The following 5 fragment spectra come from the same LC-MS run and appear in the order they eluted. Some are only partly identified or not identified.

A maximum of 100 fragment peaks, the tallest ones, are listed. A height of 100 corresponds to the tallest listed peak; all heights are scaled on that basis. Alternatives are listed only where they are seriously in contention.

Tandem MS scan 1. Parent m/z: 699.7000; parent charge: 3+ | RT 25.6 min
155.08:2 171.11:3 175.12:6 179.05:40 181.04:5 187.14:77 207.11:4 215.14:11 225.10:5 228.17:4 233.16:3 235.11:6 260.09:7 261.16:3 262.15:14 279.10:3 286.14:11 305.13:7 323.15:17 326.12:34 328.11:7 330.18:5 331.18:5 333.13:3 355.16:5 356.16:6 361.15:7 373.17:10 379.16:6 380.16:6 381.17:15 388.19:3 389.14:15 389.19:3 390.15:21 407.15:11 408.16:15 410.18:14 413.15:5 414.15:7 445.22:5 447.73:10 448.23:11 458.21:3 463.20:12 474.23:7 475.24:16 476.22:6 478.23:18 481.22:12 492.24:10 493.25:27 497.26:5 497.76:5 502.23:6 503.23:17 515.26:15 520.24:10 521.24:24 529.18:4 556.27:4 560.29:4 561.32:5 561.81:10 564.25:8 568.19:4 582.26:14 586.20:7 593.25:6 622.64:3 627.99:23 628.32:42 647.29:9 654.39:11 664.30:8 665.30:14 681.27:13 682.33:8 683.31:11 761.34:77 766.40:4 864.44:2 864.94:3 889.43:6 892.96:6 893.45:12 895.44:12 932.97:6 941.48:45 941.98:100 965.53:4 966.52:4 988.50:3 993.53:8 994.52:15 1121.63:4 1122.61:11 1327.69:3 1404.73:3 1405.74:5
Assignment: TLPGMNRPIQVKPADSESR picked at isotope +1
Conf.: uncertain
Close rivals: TLPGMNRPIQ[Deamidated]VKPADSESR (outside chance); TLPGMN[Deamidated]RPIQVKPADSESR (outside chance)
Precursor neutral mass: 2096.078 Da (M+1 peak)
Fragment ions (top candidate): 941.98 y17^2+i, 761.34 y7, 187.14 a2, 941.48 y17^2, 628.32 y17^3+i, 627.99 y17^3, 478.23 y4, 381.17 y7^2, 262.15 y2, 893.45 y16^2+i, 215.14 b2, 892.96 y16^2, 932.97 y17-NH3^2, 889.43 y8, 593.25 y5, 175.12 y1, 445.22 y8^2, 556.27 int(PGMNR), 988.50 y9, 864.94 y15^2+i, 864.44 y15^2

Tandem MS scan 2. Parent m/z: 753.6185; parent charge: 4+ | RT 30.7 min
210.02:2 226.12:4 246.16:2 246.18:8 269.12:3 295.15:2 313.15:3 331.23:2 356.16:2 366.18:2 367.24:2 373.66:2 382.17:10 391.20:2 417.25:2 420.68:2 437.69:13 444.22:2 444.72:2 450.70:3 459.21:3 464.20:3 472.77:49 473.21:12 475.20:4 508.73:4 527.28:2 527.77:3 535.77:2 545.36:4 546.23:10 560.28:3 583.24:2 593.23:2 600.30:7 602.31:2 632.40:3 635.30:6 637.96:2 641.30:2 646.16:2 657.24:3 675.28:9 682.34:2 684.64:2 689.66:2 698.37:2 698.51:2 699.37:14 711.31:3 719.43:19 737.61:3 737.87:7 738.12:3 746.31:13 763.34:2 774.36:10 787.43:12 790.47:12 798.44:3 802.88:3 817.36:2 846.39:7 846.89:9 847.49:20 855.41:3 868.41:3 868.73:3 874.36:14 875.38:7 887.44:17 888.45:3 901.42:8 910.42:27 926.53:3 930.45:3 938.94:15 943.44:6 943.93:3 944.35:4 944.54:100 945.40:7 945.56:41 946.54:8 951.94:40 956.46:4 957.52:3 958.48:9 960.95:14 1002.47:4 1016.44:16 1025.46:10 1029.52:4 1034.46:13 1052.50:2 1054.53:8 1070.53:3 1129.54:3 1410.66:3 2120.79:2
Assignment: YSSHAEAQAAIN[Ammonia-loss]ALHGSQTM[Oxidation]PGASSSLVVK
Conf.: favoured
Precursor neutral mass: 3010.445 Da
Fragment ions: 944.54 y10, 472.77 y10^2, 951.94 b19-H2O^2, 910.42 b18^2, 847.49 y9, 719.43 y7, 1016.44 b10, 874.36 b8, 960.95 b19^2, 437.69 b8^2, 1034.46 b20^2, 746.31 b7, 790.47 y8, 473.21 b9^2, 546.23 b5, 1025.46 b20-H2O^2, 774.36 b15^2, 675.28 b6, 846.89 b17^2+i, 901.42 b18-H2O^2, 246.18 y2, 945.40 b9, 846.39 b17^2, 737.87 precursor-CH4SO^4+i, 226.12 int(PGA), 508.73 b10^2, 545.36 y5, 475.20 b4, 313.15 int(PGAS), 1410.66 b14, 632.40 y6, 802.88 b16^2, 464.20 b9-H2O^2, 926.53 y10-H2O, 738.12 precursor-CH4SO^4+2i, 1129.54 b11, 737.61 precursor-CH4SO^4, 373.66 b7^2

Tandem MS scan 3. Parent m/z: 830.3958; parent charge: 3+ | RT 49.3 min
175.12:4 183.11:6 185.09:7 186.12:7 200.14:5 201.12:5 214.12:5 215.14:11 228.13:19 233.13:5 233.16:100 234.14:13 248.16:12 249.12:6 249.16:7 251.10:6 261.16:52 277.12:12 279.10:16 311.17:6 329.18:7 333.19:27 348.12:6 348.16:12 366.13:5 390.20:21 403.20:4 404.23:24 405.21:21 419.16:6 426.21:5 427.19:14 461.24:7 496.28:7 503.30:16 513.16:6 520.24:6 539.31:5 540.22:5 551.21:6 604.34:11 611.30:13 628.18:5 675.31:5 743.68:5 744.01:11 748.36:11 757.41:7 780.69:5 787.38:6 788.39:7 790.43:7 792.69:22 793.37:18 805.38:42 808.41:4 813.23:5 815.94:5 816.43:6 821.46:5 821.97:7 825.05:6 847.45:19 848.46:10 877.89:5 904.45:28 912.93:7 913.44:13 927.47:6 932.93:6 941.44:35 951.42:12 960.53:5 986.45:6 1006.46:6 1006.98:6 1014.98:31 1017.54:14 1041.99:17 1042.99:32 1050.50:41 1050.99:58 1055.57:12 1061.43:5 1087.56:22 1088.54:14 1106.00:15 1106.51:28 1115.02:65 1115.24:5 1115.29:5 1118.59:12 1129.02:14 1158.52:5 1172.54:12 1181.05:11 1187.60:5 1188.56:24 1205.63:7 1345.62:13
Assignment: LFEAFGNIEEC[Carbamidomethyl]TILRGPDGNSK and a sodium ion in place of a proton (+21.982 Da), position not fixed by the fragments
Conf.: uncertain
Precursor neutral mass: 2488.166 Da
Fragment ions: 233.16 a2, 1115.02 y20^2, 261.16 b2, 1050.50 y19^2, 941.44 y17^2, 1042.99 b18^2, 1014.98 y18^2, 1106.51 y20-NH3^2, 1188.56 y21^2, 390.20 b3, 405.21 y4, 1041.99 y19-NH3^2, 1106.00 y20-H2O^2, 234.14 y2, 913.44 y16^2+i, 1172.54 b10, 348.16 int(FEA), 744.01 y20^3+i, 912.93 y16^2, 461.24 b4, 932.93 y17-NH3^2, 1006.46 y18-NH3^2, 520.24 y5, 743.68 y20^3, 426.21 int(RGPD)

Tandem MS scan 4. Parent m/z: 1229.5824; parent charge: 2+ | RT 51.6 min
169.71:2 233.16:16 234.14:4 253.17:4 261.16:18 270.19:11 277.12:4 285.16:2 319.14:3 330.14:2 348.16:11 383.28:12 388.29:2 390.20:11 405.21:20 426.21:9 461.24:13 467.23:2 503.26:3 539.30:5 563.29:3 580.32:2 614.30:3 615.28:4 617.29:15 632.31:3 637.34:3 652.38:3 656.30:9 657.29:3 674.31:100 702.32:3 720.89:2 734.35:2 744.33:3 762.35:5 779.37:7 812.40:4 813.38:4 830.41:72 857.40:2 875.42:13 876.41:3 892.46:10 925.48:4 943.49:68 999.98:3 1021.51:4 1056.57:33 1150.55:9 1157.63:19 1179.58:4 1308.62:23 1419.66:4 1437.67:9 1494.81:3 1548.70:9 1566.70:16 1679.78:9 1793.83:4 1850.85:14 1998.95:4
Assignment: LFEAFGNIEEC[Trioxidation]TILRGPDGNSK
Conf.: probable
Modified residues: trioxidation on C11
Backbone bonds with an ion: 17 of 21
Protein match: CUGBP Elav-like family member 4 (CELF4, Q9BZC1)
Precursor neutral mass: 2457.150 Da
Residues whose order the peaks leave open: L1-F2, P17-D18, G19-N20, S21-K22
Fragment ions: 674.31 y7, 830.41 y8, 943.49 y9, 1056.57 y10, 1308.62 y12, 405.21 y4, 1157.63 y11, 261.16 b2, 1566.70 y14, 233.16 a2, 617.29 y6, 1850.85 y17, 875.42 b8-NH3, 461.24 b4, 383.28 int(ILR), 390.20 b3, 348.16 int(FEA), 270.19 int(LR), 892.46 b8, 1150.55 b10, 1679.78 y15, 656.30 y7-H2O, 426.21 int(RGPD), 1437.67 y13, 1548.70 y14-H2O, 779.37 b7, 762.35 b7-NH3, 1793.83 y16, 1419.66 y13-H2O, 234.14 y2, 925.48 y9-H2O, 812.40 y8-H2O, 277.12 int(FE), 813.38 y8-NH3, 657.29 y7-NH3, 319.14 int(FGN), 330.14 int(FEA-H2O)

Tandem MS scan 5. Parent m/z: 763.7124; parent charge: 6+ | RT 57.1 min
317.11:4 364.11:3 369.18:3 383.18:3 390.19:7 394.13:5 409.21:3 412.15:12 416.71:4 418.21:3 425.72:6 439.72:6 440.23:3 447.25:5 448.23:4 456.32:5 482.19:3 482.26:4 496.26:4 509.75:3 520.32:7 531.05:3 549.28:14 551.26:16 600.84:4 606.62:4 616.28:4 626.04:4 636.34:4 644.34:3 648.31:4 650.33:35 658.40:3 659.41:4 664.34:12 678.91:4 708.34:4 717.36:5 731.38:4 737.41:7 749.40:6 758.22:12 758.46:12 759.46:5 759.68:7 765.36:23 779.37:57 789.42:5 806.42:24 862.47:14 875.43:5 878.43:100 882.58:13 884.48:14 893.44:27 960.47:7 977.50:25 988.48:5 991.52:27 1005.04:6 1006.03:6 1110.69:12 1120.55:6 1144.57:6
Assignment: unidentified
Precursor neutral mass: 4576.231 Da

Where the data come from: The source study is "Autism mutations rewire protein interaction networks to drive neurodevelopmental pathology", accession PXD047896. The sample material stems from Homo sapiens. Experimental condition: method: Orbitrap Fusion Lumos, label-free. The digesting enzyme was trypsin. Ions fragmented via HCD.